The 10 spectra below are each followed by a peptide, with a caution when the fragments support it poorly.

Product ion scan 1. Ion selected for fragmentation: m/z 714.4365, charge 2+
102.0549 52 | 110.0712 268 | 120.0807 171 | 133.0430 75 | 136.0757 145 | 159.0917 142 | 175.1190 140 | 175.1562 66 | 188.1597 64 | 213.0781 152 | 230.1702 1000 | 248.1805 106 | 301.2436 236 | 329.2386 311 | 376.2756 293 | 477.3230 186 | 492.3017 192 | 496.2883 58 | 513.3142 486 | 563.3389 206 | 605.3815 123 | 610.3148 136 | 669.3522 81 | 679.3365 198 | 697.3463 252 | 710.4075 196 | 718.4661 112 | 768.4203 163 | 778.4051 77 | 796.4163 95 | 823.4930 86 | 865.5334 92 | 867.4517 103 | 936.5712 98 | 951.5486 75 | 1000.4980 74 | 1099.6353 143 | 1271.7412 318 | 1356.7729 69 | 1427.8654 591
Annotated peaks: 120.08 is imm F | 136.08 is imm Y | 230.17 is cleaved tag | 301.24 is a(1) | 329.24 is b(1) | 376.28 is y(1) | 477.32 is y(2) | 492.30 is b(2) | 563.34 is b(3) | 605.38 is y(3) | 710.41 is b(4) | 718.47 is y(4) | 823.49 is b(5) | 865.53 is y(5) | 936.57 is y(6) | 951.55 is b(6) | 1099.64 is y(7) | 1427.87 is parent
Rank 1: [TMT6plex]-VYAFLQTK[TMT6plex] [firm, 99%]

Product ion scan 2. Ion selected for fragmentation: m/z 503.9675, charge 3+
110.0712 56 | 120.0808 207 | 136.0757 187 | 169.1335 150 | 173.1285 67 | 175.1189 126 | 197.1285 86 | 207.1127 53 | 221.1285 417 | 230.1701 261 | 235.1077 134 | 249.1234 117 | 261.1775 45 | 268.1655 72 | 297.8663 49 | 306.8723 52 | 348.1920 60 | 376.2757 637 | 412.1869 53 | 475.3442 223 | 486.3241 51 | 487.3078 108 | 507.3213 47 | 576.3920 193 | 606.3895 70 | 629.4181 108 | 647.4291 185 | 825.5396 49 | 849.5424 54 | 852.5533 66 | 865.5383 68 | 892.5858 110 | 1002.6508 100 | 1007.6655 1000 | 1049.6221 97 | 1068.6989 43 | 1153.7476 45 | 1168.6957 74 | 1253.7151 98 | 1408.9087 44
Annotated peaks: 120.08 is imm F | 136.08 is imm Y | 169.13 is int PV-CO | 197.13 is int PV | 207.11 is int YA-CO | 221.13 is a(2) | 230.17 is cleaved tag | 235.11 is int YA | 249.12 is b(2) | 268.17 is int APV | 348.19 is int YAL | 376.28 is y(1) | 412.19 is b(3) | 475.34 is y(2) | 576.39 is y(3) | 629.42 is y(4)-H2O | 647.43 is y(4) | 825.54 is y(6)-H2O
Rank 1: TFYALAPVATVK[TMT6plex] [firm, 99%]

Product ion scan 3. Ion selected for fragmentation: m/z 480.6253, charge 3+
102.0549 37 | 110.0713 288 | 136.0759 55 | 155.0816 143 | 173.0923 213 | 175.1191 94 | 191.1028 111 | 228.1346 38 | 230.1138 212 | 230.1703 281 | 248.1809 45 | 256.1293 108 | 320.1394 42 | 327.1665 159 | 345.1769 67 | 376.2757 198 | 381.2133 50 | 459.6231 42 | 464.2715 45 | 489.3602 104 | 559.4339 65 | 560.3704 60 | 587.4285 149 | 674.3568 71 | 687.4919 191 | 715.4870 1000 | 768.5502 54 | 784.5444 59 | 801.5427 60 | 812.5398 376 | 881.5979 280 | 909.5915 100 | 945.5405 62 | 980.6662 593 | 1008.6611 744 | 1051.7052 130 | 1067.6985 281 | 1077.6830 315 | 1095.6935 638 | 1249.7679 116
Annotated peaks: 155.08 is int PG | 173.09 is y(2)-H2O | 191.10 is y(2) | 230.11 is y(3)-H2O | 230.17 is cleaved tag | 256.13 is int PGT | 327.17 is y(4)-H2O | 345.18 is y(4) | 381.21 is int PPVS | 559.43 is a(1) | 587.43 is b(1) | 687.49 is a(2) | 715.49 is b(2) | 784.54 is a(3) | 812.54 is b(3) | 881.60 is a(4) | 909.59 is b(4) | 980.67 is a(5) | 1008.66 is b(5) | 1067.70 is a(6) | 1077.68 is b(6)-H2O | 1095.69 is b(6) | 1249.77 is b(8)
Rank 1: [TMT6plex]-K[TMT6plex]QPPVSPGTA [firm, 99%]

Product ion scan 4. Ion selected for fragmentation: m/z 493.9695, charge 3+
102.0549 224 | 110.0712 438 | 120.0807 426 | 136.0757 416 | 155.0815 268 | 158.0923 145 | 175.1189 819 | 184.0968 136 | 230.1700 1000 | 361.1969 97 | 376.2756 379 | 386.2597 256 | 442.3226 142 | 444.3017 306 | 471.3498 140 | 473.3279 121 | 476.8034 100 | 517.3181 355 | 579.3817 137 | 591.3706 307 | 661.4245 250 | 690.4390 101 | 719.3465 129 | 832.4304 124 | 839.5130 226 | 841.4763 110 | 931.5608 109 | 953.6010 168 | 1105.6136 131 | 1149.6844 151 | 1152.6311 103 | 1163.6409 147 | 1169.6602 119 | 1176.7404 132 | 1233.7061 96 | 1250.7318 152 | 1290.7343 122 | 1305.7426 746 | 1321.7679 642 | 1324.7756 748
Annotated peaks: 102.05 is imm E | 120.08 is imm F | 158.09 is y(1)-NH3 | 175.12 is y(1) | 230.17 is cleaved tag | 444.30 is b(2) | 591.37 is b(3) | 661.42 is y(3) | 690.44 is b(4) | 1149.68 is y(7) | 1176.74 is b(6)
Rank 1: [TMT6plex]-TLFVEK[TMT6plex]ER [firm, 99%]

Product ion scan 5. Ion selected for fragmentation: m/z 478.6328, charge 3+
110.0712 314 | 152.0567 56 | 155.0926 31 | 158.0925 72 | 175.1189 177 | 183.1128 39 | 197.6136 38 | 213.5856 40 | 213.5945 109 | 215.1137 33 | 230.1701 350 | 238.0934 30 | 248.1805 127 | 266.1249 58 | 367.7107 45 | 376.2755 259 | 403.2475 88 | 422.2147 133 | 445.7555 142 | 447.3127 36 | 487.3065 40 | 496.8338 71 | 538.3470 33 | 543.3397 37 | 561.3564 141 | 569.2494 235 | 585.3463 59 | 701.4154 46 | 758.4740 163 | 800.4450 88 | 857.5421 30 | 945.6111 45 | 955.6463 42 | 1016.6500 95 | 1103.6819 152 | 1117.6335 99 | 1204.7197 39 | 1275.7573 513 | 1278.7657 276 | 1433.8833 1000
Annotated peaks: 158.09 is y(1)-NH3 | 175.12 is y(1) | 215.11 is y(2)-NH3 | 230.17 is cleaved tag | 543.34 is b(7)-H2O^2+ | 945.61 is b(5) | 1016.65 is b(6) | 1103.68 is b(7) | 1433.88 is parent
Rank 1: [TMT6plex]-AK[TMT6plex]VSTASVGR [fair, 80%]

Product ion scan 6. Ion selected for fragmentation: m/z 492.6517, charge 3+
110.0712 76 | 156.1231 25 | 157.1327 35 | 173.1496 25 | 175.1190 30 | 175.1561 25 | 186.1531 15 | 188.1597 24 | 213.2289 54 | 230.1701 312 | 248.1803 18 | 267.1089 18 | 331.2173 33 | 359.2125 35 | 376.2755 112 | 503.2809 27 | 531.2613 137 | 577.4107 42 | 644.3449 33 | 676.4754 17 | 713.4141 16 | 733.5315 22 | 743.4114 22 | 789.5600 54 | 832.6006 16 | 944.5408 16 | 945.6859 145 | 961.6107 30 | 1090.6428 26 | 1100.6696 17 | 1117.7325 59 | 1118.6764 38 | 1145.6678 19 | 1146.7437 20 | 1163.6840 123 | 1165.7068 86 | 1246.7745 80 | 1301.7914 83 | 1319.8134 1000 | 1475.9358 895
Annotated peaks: 230.17 is cleaved tag | 331.22 is a(1) | 359.21 is b(1) | 376.28 is y(1) | 531.26 is b(3) | 644.34 is b(4) | 733.53 is y(2) | 743.41 is b(5) | 832.60 is y(3) | 945.69 is y(4) | 1100.67 is b(6) | 1117.73 is y(6) | 1475.94 is parent
Rank 1: [TMT6plex]-EGDLVK[TMT6plex]K[TMT6plex] [firm, 99%]

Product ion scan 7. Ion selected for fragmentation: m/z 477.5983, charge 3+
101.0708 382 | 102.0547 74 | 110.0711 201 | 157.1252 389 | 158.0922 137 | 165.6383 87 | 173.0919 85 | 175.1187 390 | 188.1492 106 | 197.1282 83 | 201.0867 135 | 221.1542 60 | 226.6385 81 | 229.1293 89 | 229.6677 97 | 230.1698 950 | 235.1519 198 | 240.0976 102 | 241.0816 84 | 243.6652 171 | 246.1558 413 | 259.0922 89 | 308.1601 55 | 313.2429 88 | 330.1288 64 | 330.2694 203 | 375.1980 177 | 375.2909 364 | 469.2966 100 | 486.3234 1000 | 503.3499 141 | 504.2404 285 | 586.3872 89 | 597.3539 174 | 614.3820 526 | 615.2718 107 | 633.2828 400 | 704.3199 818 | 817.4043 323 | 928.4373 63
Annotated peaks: 101.07 is imm Q | 102.05 is imm E | 158.09 is y(1)-NH3 | 173.09 is int AE-CO | 175.12 is y(1) | 201.09 is int AE | 229.13 is y(2)-NH3 | 230.17 is cleaved tag | 235.15 is b(2)-NH3^2+ | 241.08 is int EE-H2O | 243.67 is b(2)^2+ | 246.16 is y(2) | 259.09 is int EE | 330.13 is int AEE | 330.27 is a(1) | 375.20 is y(3) | 469.30 is b(2)-NH3 | 486.32 is b(2) | 504.24 is y(4) | 586.39 is a(3) | 597.35 is b(3)-NH3 | 614.38 is b(3) | 615.27 is y(5)-H2O | 633.28 is y(5) | 704.32 is y(6) | 817.40 is y(7) | 928.44 is y(8)-NH3
Rank 1: [TMT6plex]-KQQLAEEEAR [fair, 70%]; alternatively K[TMT6plex]QQLAEEEAR [speculative, 25%]

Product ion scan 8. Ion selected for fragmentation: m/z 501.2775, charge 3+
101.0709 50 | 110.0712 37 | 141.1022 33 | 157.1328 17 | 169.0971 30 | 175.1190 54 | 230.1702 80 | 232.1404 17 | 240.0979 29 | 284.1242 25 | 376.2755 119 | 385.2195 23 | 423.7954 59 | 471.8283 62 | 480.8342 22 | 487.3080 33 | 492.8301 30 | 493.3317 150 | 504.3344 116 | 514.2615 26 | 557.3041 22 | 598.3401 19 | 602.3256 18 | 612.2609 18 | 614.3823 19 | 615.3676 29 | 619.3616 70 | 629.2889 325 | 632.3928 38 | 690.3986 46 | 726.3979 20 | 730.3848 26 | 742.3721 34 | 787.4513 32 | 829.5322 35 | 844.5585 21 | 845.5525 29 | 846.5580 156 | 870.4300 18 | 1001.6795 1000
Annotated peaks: 101.07 is imm Q | 230.17 is cleaved tag | 376.28 is y(1) | 385.22 is b(3) | 487.31 is y(2)-NH3 | 504.33 is y(2) | 514.26 is b(4) | 612.26 is b(5)-NH3 | 614.38 is y(3)-H2O | 615.37 is y(3)-NH3 | 629.29 is b(5) | 632.39 is y(3) | 742.37 is b(6) | 870.43 is b(7)
Rank 1: RVEEDIQQQK[TMT6plex] [firm, 99%]

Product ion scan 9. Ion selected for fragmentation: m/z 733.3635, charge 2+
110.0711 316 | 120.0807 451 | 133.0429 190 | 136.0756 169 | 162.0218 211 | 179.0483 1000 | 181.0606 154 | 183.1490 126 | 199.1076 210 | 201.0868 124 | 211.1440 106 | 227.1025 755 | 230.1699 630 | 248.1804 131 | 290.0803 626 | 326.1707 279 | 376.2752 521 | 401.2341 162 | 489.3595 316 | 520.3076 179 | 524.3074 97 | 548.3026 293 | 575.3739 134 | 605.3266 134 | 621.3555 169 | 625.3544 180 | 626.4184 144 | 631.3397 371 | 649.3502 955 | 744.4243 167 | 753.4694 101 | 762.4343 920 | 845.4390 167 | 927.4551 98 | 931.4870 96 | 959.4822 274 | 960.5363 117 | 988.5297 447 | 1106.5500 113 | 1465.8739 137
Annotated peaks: 120.08 is imm F | 133.04 is imm C(cam) | 179.05 is y(1) | 183.15 is int LP-CO | 199.11 is int PE-CO | 201.09 is int AE | 211.14 is int LP | 227.10 is int PE | 230.17 is cleaved tag | 290.08 is y(2)-H2O | 326.17 is int PEV | 401.23 is b(2) | 520.31 is a(3) | 548.30 is b(3) | 621.36 is a(4) | 631.34 is b(4)-H2O | 649.35 is b(4) | 744.42 is b(5)-H2O | 762.43 is b(5) | 960.54 is a(7) | 988.53 is b(7)
Rank 1: [TMT6plex]-GNFTLPEVAEC[Carbamidomethyl] [firm, 99%]

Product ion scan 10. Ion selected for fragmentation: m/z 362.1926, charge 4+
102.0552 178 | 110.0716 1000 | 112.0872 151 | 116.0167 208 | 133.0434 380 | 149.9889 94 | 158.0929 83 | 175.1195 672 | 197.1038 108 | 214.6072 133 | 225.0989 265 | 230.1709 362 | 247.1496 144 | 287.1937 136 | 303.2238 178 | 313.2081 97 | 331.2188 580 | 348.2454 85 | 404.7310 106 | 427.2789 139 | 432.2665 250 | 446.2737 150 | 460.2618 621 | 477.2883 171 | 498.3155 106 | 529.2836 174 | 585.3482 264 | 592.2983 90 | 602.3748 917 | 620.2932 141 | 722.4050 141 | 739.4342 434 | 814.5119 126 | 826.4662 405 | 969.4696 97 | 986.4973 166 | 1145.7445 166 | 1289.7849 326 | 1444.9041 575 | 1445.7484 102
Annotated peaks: 102.06 is imm E | 110.07 is imm H | 112.09 is imm R-NH3 | 133.04 is imm C(cam) | 158.09 is y(1)-NH3 | 175.12 is y(1) | 197.10 is int SH-CO | 225.10 is int SH | 230.17 is cleaved tag | 247.15 is y(6)^3+ | 303.22 is a(1) | 313.21 is y(2)-H2O | 331.22 is b(1) | 404.73 is y(7)-H2O^2+ | 427.28 is y(3)-NH3 | 432.27 is a(2) | 460.26 is b(2) | 498.32 is y(4)-NH3 | 585.35 is y(5)-NH3 | 592.30 is a(3) | 602.37 is y(5) | 620.29 is b(3) | 722.41 is y(6)-NH3 | 739.43 is y(6) | 826.47 is y(7) | 969.47 is y(8)-NH3 | 986.50 is y(8) | 1445.75 is parent
Rank 1: [TMT6plex]-TEC[Carbamidomethyl]SHSALRR [firm, 98%]

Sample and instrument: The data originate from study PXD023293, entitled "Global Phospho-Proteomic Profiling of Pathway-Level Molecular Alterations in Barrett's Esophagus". Taxonomy: Homo sapiens. Enzyme used for proteolysis: trypsin. The peptides were measured on Q Exactive HF-X. Fragment m/z values are singly charged equivalents where a charge could be assigned, and as recorded otherwise.